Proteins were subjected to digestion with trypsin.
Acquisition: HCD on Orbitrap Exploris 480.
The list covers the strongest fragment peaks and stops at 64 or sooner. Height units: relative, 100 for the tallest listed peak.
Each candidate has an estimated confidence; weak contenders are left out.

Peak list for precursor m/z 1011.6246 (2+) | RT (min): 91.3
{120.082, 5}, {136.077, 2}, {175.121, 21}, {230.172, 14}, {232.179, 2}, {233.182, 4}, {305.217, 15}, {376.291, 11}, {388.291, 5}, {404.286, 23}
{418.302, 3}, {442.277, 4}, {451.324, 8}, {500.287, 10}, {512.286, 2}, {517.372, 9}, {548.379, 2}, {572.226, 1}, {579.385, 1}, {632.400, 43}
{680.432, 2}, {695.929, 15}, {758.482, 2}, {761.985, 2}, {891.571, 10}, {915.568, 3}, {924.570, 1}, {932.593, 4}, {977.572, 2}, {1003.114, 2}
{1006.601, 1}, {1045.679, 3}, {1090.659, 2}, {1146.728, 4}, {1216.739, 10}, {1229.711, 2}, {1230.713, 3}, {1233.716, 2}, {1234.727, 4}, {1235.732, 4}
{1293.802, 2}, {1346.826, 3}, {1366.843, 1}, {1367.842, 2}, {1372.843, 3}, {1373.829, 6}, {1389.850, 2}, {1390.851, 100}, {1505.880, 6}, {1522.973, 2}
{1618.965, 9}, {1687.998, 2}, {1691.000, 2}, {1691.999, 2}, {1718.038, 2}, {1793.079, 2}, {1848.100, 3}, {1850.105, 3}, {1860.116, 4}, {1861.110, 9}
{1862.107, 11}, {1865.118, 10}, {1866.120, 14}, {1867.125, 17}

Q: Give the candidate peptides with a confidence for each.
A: [TMTpro]-VLDPFTIK[TMTpro]PLDR
Confidence: near certain

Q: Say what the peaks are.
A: 1390.851 -> y9; 632.400 -> b3; 404.286 -> b1; 175.121 -> y1; 305.217 -> intact tag; 695.929 -> y9²⁺; 376.291 -> a1; 891.571 -> internal PFTIK[TMTpro]; 500.287 -> y4; 1618.965 -> y11; 517.372 -> b2; 1373.829 -> y9-NH3; 1505.880 -> y10; 120.082 -> F immonium; 932.593 -> y5; 1146.728 -> y7; 915.568 -> y5-NH3; 1045.679 -> y6; 1372.843 -> y9-H2O; 977.572 -> b6; 758.482 -> internal K[TMTpro]PLD; 1003.114 -> precursor-NH3²⁺; 1090.659 -> b7; 761.985 -> b8²⁺; 1522.973 -> b8; 1293.802 -> y8; 924.570 -> b11²⁺

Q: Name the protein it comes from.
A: Transketolase (Tkt, P40142), residues 531 to 542.

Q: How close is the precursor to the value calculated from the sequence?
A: Expected m/z 1011.6158; deviation +8.7 ppm.

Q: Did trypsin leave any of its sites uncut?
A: No missed cleavages.

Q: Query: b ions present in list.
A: b1, b2, b3, b6, b7, b8 and b11.